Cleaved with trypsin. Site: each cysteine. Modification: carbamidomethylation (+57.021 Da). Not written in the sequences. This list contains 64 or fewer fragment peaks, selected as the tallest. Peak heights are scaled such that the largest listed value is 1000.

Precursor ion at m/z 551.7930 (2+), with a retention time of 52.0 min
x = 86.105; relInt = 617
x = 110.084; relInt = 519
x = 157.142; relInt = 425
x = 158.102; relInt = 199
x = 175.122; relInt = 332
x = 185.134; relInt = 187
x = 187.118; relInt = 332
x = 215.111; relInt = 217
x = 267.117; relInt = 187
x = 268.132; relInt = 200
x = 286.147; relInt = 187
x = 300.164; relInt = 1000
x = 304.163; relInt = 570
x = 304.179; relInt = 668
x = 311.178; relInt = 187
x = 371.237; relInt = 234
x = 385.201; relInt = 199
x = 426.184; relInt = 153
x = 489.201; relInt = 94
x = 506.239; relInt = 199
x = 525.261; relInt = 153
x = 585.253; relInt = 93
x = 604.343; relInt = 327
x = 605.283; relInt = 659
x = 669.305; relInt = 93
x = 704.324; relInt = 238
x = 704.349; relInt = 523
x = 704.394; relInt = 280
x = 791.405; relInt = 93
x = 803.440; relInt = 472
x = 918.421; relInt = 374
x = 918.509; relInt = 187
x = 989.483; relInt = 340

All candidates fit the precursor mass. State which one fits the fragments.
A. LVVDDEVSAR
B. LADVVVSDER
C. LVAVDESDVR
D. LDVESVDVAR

Final answer: B, LADVVVSDER. In terms of matched b and y ions, the counts are 2 for A, 6 for B, 3 for C and 2 for D.

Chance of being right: 0.99
Ions assigned:
* 605.283 = y5
* 304.163 = y2
* 704.349 = y6
* 803.440 = y7
* 989.483 = y9
* 175.122 = y1
* 286.147 = y2-H2O
* 489.201 = y4-NH3